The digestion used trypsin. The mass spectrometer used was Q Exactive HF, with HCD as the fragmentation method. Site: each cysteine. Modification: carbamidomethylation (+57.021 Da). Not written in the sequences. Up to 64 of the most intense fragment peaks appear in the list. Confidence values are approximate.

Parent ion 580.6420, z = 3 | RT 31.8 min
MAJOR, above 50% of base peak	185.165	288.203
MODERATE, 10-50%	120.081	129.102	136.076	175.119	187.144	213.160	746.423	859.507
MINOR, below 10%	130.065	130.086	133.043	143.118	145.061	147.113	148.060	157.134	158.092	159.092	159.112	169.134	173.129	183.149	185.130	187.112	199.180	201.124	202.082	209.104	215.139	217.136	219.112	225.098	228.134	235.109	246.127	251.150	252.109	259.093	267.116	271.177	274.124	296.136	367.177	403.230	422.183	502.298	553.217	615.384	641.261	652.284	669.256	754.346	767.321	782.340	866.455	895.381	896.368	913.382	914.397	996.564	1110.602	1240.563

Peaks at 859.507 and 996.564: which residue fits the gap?
With a residue mass of 137.059, histidine (H) matches the gap of 137.057.

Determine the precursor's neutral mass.
The value is 1738.904 Da, the product of (m/z − 1.00728) and 3.

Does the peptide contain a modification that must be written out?
No modification to report.

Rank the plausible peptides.
#1 IVSGGTDNHLMLVDLR	confident

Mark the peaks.
175.119 y1; 288.203 y2; 403.230 y3; 502.298 y4; 615.384 y5; 746.423 y6; 859.507 y7; 996.564 y8; 1110.602 y9; 213.160 b2; 158.092 y1-NH3; 271.177 y2-NH3; 185.165 a2; 145.061 int(SG); 202.082 int(SGG); 251.150 int(HL); 252.109 int(NH)

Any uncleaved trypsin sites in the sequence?
Missed cleavages: none.

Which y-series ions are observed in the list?
y1, y2, y3, y4, y5, y6, y7, y8 and y9.

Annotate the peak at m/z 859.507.
m/z 859.507 is y7: the last 7 residues (LMLVDLR), charge 1+.